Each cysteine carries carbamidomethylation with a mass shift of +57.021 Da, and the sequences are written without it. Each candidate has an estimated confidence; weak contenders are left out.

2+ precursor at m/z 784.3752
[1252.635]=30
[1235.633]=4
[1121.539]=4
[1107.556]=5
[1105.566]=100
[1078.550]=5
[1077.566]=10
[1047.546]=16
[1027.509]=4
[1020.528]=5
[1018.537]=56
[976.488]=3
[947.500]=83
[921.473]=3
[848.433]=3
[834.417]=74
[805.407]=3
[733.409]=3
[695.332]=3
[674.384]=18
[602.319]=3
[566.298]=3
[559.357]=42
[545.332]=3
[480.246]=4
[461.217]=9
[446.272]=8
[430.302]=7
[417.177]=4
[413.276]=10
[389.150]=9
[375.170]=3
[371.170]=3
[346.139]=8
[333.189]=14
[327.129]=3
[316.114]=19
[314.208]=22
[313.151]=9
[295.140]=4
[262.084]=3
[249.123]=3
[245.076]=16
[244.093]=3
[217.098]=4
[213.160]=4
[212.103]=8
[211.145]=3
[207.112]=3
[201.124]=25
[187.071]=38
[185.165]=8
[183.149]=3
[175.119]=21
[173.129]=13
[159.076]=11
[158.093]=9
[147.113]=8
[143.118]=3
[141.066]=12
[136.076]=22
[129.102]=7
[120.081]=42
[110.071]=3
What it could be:
#1 ADEFSALCDLLGTR 99%
Theoretical neutral mass: 1566.7348 Da | Precursor error: +0.7 ppm | Explained intensity: 66% | Cleavages seen: 11 of 13 | Observed mass: 1566.736 Da
Fragment annotation:
[1252.635]=30 <y11+>
[1235.633]=4 <unassigned>
[1121.539]=4 <unassigned>
[1107.556]=5 <unassigned>
[1105.566]=100 <y10+>
[1078.550]=5 <unassigned>
[1077.566]=10 <unassigned>
[1047.546]=16 <unassigned>
[1027.509]=4 <unassigned>
[1020.528]=5 <unassigned>
[1018.537]=56 <y9+>
[976.488]=3 <unassigned>
[947.500]=83 <y8+>
[921.473]=3 <unassigned>
[848.433]=3 <unassigned>
[834.417]=74 <y7+>
[805.407]=3 <unassigned>
[733.409]=3 <unassigned>
[695.332]=3 <unassigned>
[674.384]=18 <y6+>
[602.319]=3 <unassigned>
[566.298]=3 <unassigned>
[559.357]=42 <y5+>
[545.332]=3 <unassigned>
[480.246]=4 <unassigned>
[461.217]=9 <unassigned>
[446.272]=8 <y4+>
[430.302]=7 <unassigned>
[417.177]=4 <unassigned>
[413.276]=10 <unassigned>
[389.150]=9 <int LCD>
[375.170]=3 <unassigned>
[371.170]=3 <unassigned>
[346.139]=8 <unassigned>
[333.189]=14 <y3+>
[327.129]=3 <unassigned>
[316.114]=19 <b3+>
[314.208]=22 <unassigned>
[313.151]=9 <unassigned>
[295.140]=4 <unassigned>
[262.084]=3 <unassigned>
[249.123]=3 <unassigned>
[245.076]=16 <int DE>
[244.093]=3 <unassigned>
[217.098]=4 <unassigned>
[213.160]=4 <unassigned>
[212.103]=8 <unassigned>
[211.145]=3 <unassigned>
[207.112]=3 <unassigned>
[201.124]=25 <unassigned>
[187.071]=38 <b2+>
[185.165]=8 <unassigned>
[183.149]=3 <unassigned>
[175.119]=21 <y1+>
[173.129]=13 <unassigned>
[159.076]=11 <a2+>
[158.093]=9 <y1-NH3+>
[147.113]=8 <unassigned>
[143.118]=3 <unassigned>
[141.066]=12 <unassigned>
[136.076]=22 <unassigned>
[129.102]=7 <unassigned>
[120.081]=42 <Imm-F>
[110.071]=3 <unassigned>
Probably co-isolated: SLLVIPNTLAVNAAQDSTDLVAK/3 at m/z 785.10, with 147.11 -> y1+, 201.12 -> b2+, 314.21 -> b3+, 413.28 -> b4+, 430.30 -> y4+, 545.33 -> y5+, 733.41 -> y7+, 848.43 -> y8+

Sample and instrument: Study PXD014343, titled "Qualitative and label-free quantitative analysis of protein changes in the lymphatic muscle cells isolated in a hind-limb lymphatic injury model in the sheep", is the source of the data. The sample derives from Ovis aries. The sample: material: primary lymphatic muscle cells (cultured); medium: DMEM high glucose with 10% fetal bovine serum; pooling: cells pooled from three sheep by leg of origin. Protease used: trypsin. The instrument used was Q Exactive.